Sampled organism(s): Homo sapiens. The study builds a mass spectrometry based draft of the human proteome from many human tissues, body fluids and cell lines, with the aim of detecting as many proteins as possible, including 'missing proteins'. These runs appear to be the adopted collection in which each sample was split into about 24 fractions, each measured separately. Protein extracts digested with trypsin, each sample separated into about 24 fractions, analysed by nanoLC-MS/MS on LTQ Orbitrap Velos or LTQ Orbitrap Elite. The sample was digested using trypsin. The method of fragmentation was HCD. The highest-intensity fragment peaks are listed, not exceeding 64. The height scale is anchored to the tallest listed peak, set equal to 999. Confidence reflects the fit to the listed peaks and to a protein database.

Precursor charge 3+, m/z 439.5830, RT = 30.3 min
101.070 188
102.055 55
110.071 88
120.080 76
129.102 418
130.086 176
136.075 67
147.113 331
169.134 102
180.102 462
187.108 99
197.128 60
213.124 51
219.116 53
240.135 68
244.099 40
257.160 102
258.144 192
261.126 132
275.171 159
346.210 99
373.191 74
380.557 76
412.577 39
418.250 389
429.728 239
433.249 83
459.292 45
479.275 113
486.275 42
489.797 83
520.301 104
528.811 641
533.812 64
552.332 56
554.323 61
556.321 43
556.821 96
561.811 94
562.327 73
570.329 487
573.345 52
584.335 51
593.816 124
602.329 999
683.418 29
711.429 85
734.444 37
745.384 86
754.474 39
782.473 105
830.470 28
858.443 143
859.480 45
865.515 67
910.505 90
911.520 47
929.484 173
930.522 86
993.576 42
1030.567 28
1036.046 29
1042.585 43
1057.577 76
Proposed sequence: IM(ox)VDRINLAQK (prob. 0.99)
Calculated mass: 1315.7282 Da; Precursor error: -0.8 ppm; Protein: Plectin (PLEC, Q15149); Taxon: Homo sapiens; Order not shown by the fragments: D4-N7
Ion assignments: y1 (147.113) | y2 (275.171) | y3 (346.210) | y4 (459.292) | y8++ (479.275) | y9++ (528.811) | y10++ (602.329) | b2 (261.126) | b7 (858.443) | b7++ (429.728) | b8++ (486.275) | y1-H2O (129.102) | y1-NH3 (130.086) | y2-H2O (257.160) | y2-NH3 (258.144) | y9-NH3++ (520.301) | y10-CH4SO++ (570.329) | y10-NH3++ (593.816) | b2-CH4SO (197.128) | precursor-CH4SO+++ (418.250) | immonium Q (101.070)